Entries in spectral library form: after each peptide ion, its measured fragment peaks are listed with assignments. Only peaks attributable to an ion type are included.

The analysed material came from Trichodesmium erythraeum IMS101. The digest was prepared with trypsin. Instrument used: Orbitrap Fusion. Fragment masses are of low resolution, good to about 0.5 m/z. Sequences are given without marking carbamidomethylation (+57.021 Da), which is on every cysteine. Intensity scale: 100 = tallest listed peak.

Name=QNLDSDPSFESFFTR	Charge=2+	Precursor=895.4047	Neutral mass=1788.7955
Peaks
[175.15 16] "y1+"
[225.10 13] "b2-H2O+"
[243.10 15] "b2+"
[276.15 6] "y2+"
[328.17 7] "a3+"
[338.23 9] "b3-H2O+"
[339.10 16] "b3-NH3+"
[356.17 5] "b3+"
[423.16 5] "y3+"
[453.25 9] "b4-H2O+"
[471.24 5] "b4+"
[530.26 5] "a5+"
[541.23 5] "b5-NH3+"
[570.25 5] "y4+"
[655.23 11] "b6-H2O+"
[656.20 14] "b6-NH3+"
[657.30 13] "y5+"
[753.33 6] "b7-NH3+"
[768.35 5] "y6-H2O+"
[786.42 14] "y6+"
[886.34 14] "prec-H2O++"
[933.39 6] "y7+"
[1020.42 12] "y8+"
[1099.46 6] "y9-H2O+"
[1100.45 9] "y9-NH3+"
[1117.44 100] "y9+"
[1319.49 5] "y11+"
[1434.61 6] "y12+"
[1435.63 6] "y12+ isotope"
Reliability: confident, 99%

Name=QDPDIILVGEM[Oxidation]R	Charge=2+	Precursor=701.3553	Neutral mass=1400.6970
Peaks
[175.09 31] "y1+"
[226.10 94] "b2-H2O+"
[244.08 33] "b2+"
[322.17 29] "y2+"
[438.16 63] "b4-H2O+"
[439.13 92] "b4-NH3+"
[440.14 35] "b4-NH3+ isotope"
[508.22 43] "y4+"
[552.21 55] "b5-NH3+"
[553.21 24] "b5-NH3+ isotope"
[569.22 24] "b5+"
[607.28 53] "y5+"
[608.22 28] "y5+ isotope"
[720.32 100] "y6+"
[721.30 52] "y6+ isotope"
[833.45 96] "y7+"
[834.43 59] "y7+ isotope"
[946.45 33] "y8+"
[947.49 22] "y8+ isotope"
[1158.52 41] "y10+"
[1159.47 35] "y10+ isotope"
Reliability: confident, 99%

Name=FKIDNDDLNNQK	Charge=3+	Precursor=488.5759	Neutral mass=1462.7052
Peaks
[258.12 28] "b2-H2O+ or y2-NH3+"
[276.22 30] "b2+"
[367.28 34] "b6++"
[389.06 48] "y3+"
[486.17 36] "y4-NH3+ or b4-H2O+"
[503.21 100] "y4+"
[595.40 22] "b10++"
[601.25 42] "b5-NH3+"
[616.34 82] "y5+"
[618.22 25] "b5+"
[848.31 24] "b7+"
Reliability: confident, 99%